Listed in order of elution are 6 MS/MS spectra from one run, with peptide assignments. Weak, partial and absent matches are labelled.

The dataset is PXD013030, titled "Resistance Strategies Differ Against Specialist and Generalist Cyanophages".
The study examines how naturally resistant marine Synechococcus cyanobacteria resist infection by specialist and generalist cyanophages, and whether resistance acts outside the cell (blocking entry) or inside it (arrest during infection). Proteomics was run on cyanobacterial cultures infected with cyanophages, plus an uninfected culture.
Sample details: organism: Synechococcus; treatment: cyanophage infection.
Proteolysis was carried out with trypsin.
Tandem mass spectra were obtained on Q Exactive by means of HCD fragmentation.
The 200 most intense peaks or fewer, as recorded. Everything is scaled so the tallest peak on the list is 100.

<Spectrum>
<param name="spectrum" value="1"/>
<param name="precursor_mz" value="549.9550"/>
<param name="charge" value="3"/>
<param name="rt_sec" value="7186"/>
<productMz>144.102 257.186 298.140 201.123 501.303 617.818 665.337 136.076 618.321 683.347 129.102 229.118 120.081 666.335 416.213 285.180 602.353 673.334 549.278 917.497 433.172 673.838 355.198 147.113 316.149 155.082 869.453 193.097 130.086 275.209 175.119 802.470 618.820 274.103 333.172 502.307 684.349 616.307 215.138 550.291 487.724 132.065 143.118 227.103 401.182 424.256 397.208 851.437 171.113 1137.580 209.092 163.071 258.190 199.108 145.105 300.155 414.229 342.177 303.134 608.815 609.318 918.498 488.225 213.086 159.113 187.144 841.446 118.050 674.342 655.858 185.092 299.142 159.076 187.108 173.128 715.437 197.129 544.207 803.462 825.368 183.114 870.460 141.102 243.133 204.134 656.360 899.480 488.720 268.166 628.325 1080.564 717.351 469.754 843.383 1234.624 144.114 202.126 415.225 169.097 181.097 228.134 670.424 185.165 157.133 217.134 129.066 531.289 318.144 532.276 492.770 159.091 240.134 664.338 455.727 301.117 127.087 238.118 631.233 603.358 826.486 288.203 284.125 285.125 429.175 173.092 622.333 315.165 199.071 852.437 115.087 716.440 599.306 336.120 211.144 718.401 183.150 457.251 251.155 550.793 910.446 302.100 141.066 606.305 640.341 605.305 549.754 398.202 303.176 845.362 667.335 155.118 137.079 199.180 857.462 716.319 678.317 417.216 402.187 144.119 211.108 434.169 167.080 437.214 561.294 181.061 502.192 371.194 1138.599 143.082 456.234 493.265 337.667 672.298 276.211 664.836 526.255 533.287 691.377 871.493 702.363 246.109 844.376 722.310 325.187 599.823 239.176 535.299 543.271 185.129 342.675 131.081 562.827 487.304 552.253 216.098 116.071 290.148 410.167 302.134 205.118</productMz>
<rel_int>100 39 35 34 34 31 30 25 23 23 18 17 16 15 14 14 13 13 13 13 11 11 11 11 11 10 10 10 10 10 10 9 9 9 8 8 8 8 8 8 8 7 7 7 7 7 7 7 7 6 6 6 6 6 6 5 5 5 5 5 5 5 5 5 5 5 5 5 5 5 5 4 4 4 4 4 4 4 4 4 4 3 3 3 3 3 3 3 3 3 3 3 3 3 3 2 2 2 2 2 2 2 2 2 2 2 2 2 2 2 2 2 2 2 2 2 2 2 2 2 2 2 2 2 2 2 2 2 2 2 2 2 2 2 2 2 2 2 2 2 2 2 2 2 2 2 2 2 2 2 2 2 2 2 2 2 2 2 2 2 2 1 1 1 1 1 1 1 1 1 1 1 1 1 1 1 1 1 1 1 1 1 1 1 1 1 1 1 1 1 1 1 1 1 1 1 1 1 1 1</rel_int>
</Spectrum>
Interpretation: unknown

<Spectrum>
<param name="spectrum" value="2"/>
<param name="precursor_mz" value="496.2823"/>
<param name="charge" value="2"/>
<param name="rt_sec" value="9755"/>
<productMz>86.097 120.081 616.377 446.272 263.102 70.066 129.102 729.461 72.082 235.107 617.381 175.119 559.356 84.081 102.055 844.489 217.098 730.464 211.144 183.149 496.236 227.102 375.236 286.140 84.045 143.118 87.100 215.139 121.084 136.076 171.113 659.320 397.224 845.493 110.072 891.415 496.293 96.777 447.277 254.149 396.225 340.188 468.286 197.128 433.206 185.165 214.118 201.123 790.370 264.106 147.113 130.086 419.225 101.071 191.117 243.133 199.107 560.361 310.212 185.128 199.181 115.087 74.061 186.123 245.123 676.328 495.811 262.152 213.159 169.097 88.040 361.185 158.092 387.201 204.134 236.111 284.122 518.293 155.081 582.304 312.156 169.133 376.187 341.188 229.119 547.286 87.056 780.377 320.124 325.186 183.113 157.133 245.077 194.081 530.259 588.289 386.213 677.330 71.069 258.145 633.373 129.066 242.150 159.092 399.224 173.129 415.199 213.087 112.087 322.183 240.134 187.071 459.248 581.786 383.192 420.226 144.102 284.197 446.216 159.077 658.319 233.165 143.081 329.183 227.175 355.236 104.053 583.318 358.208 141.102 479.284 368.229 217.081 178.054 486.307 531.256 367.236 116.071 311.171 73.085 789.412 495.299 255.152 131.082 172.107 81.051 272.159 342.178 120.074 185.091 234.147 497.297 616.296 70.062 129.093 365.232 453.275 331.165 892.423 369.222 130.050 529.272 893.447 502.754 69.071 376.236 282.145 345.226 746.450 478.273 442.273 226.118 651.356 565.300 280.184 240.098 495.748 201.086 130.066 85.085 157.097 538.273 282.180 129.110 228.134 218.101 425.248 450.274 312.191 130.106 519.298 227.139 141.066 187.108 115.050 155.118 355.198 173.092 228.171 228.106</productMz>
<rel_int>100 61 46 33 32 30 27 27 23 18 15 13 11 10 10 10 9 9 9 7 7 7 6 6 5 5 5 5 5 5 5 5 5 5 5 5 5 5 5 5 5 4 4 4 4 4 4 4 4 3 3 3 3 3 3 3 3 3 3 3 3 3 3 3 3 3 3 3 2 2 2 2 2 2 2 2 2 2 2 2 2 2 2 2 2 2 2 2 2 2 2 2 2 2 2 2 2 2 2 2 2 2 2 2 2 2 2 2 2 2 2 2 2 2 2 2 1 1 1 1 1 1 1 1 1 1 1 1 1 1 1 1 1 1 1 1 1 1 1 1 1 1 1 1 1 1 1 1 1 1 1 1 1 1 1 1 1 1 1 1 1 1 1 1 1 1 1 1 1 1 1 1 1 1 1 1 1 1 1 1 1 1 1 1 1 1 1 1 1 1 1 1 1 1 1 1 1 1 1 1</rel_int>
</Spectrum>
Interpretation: FDLGIALSR
Reliability: 99%
Precursor error: +0.2 ppm; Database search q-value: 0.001
Fragment ions: 175.119: y1, 262.152: y2, 375.236: y3, 446.272: y4, 559.356: y5, 280.184: y5²⁺, 616.377: y6, 729.461: y7, 365.232: y7²⁺, 844.489: y8, 263.102: b2, 376.187: b3, 433.206: b4, 158.092: y1-NH3, 245.123: y2-NH3, 358.208: y3-NH3, 415.199: b4-H2O, 235.107: a2, 143.118: internal-LG-CO, 157.133: internal-IA-CO, 171.113: internal-LG, 173.129: internal-LS-CO, 183.113: internal-LS-H2O, 185.128: internal-IA, 201.123: internal-LS, 229.119: internal-DL, 242.150: internal-GIA, 254.149: internal-ALS-H2O, 272.159: internal-ALS, 284.197: internal-LGI, 286.140: internal-DLG, 355.236: internal-LGIA, 399.224: internal-DLGI, 86.097: imm(L/I), 88.040: imm(D), 112.087: imm(R-NH3), 120.081: imm(F), 87.100: imm(L/I) isotope, 121.084: imm(F) isotope, 236.111: a2 isotope, 255.152: internal-ALS-H2O isotope, 264.106: b2 isotope, 376.236: y3 isotope, 447.277: y4 isotope, 560.361: y5 isotope, 617.381: y6 isotope, 730.464: y7 isotope, 845.493: y8 isotope

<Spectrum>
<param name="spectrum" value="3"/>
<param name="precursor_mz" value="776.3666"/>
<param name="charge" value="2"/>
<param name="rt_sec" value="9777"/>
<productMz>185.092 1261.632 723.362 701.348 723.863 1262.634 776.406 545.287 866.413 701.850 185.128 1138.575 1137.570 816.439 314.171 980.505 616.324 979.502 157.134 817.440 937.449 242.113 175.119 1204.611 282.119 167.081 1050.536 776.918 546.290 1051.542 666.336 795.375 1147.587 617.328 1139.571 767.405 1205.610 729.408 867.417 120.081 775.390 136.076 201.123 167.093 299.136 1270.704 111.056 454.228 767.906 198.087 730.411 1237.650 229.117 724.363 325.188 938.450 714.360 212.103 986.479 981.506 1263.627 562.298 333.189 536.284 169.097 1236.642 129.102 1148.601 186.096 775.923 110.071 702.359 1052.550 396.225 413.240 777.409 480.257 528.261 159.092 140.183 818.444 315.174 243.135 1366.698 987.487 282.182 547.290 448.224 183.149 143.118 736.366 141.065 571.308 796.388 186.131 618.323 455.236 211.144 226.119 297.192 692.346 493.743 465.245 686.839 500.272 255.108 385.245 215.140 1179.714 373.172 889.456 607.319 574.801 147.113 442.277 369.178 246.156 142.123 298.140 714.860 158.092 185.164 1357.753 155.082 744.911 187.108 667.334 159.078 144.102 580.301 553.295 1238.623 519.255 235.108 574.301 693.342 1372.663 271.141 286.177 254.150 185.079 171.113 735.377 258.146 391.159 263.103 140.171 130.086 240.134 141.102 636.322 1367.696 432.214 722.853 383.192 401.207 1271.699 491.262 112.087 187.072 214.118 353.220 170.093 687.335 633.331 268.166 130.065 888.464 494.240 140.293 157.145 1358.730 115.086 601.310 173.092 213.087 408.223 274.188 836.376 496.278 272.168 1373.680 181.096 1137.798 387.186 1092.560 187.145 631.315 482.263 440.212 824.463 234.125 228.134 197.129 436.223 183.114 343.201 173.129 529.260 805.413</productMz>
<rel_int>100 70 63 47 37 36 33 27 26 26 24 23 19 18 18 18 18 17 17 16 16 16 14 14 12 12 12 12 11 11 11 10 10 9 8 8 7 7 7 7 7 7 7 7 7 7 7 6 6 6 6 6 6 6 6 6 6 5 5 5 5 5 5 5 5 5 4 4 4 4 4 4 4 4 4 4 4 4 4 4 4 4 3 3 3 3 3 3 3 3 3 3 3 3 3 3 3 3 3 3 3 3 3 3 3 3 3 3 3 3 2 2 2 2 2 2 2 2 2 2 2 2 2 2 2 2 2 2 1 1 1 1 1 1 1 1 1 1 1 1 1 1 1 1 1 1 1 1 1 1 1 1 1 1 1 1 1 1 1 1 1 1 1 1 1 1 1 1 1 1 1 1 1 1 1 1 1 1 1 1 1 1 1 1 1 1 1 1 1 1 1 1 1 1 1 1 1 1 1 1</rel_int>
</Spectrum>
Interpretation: no confident match

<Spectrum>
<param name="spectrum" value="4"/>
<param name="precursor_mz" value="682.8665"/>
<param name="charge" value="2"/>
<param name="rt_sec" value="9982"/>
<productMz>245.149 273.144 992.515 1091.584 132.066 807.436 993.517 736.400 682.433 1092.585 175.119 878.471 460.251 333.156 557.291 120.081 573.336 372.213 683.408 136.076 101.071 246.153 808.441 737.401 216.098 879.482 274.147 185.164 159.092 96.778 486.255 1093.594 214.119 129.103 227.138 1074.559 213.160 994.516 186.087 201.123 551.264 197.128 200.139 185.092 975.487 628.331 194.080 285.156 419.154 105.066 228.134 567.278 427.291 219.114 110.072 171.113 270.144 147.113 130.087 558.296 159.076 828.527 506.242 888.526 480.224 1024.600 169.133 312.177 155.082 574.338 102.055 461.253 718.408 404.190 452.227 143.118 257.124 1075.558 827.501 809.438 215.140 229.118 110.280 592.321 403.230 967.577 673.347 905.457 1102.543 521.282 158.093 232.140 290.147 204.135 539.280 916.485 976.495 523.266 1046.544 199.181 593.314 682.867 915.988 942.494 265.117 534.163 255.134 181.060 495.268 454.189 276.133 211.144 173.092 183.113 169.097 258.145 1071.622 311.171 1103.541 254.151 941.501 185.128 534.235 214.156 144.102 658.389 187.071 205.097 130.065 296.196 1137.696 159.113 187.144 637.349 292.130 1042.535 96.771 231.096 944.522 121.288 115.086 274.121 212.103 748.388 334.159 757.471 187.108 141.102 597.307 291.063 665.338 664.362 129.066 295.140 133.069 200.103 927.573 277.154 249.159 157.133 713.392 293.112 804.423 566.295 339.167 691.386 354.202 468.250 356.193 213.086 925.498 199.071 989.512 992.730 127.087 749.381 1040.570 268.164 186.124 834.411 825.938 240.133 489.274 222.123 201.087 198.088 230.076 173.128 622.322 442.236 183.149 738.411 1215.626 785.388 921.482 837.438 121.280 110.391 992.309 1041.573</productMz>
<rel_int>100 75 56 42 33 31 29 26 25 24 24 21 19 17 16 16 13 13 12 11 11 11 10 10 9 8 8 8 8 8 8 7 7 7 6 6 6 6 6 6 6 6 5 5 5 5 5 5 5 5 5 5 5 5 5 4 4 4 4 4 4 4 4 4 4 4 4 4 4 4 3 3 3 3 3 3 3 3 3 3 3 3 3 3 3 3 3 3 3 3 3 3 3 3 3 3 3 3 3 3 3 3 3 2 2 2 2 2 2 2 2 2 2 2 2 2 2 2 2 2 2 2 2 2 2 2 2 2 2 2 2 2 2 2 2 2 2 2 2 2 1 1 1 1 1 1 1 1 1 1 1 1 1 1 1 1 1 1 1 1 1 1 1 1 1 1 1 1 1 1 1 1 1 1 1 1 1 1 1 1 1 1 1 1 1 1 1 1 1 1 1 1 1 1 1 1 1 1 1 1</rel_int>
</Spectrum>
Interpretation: no peptide assigned

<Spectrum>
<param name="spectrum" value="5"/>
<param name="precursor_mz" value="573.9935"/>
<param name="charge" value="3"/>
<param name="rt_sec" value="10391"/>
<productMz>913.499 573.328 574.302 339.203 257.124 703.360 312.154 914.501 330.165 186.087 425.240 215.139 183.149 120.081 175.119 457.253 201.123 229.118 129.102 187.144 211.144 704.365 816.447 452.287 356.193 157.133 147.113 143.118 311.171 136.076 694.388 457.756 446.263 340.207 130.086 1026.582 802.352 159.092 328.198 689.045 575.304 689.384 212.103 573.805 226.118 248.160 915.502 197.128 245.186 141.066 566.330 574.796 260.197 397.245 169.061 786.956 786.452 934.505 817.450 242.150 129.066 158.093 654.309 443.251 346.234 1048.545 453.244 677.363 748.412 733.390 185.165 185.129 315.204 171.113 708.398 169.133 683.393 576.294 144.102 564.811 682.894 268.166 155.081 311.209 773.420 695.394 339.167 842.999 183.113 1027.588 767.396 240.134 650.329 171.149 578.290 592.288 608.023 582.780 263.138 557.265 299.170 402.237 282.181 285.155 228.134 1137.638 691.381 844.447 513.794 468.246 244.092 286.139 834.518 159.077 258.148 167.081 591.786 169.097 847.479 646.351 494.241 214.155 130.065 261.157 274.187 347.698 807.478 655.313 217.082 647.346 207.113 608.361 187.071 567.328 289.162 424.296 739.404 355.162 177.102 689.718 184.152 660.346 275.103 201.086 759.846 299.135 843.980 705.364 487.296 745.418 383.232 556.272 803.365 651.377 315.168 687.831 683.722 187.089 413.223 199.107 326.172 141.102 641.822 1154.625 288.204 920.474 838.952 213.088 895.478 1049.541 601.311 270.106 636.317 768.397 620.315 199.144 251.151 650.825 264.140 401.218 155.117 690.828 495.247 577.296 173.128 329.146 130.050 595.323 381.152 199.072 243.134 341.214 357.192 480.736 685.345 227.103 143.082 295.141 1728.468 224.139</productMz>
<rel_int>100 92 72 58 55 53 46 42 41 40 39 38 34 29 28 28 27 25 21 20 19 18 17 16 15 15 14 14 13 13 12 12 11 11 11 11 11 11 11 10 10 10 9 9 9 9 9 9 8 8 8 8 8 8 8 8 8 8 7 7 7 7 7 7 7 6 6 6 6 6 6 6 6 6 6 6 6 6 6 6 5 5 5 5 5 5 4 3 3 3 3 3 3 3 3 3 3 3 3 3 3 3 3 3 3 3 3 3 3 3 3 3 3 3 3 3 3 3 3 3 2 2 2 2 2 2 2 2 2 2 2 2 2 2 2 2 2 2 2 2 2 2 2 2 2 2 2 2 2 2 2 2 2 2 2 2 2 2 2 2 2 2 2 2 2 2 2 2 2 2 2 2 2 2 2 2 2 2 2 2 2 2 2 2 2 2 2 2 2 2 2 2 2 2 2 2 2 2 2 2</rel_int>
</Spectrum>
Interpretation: unassigned

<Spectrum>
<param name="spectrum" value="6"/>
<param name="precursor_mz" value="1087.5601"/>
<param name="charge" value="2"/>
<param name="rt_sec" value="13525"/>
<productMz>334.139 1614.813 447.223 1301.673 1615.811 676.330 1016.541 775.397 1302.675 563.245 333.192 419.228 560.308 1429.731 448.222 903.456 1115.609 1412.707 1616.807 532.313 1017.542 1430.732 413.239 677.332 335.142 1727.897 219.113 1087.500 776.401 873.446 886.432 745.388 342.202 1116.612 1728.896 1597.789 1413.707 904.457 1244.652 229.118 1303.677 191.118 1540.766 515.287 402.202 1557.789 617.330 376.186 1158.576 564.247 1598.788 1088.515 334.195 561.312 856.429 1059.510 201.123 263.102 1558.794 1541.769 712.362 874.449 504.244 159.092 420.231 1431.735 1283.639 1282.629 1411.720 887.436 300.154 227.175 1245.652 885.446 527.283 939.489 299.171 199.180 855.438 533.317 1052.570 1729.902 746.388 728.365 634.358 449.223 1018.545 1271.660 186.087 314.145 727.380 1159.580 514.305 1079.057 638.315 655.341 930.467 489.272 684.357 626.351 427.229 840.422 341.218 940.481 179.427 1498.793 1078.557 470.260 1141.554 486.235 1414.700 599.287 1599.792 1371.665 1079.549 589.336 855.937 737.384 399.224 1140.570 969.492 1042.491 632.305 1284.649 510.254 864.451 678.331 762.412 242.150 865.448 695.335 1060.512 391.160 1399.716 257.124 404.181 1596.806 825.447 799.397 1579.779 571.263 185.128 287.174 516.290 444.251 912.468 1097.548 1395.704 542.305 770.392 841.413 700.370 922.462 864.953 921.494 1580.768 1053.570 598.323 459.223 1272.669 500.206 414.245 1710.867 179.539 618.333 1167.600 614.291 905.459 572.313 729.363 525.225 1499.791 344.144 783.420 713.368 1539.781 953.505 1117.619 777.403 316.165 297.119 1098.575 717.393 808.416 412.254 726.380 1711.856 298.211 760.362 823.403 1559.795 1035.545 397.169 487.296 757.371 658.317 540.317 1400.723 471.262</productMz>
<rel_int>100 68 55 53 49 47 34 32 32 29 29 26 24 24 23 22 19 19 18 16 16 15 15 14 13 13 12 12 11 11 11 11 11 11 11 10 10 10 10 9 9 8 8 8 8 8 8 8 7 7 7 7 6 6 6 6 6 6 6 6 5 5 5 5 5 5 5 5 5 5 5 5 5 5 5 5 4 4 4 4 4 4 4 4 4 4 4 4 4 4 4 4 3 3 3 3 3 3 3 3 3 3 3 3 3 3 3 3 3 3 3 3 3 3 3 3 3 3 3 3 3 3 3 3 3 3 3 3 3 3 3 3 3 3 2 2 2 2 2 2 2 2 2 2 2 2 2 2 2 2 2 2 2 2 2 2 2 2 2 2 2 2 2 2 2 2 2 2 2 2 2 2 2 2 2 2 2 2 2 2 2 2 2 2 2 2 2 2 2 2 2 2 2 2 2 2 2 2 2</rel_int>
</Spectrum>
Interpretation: unidentified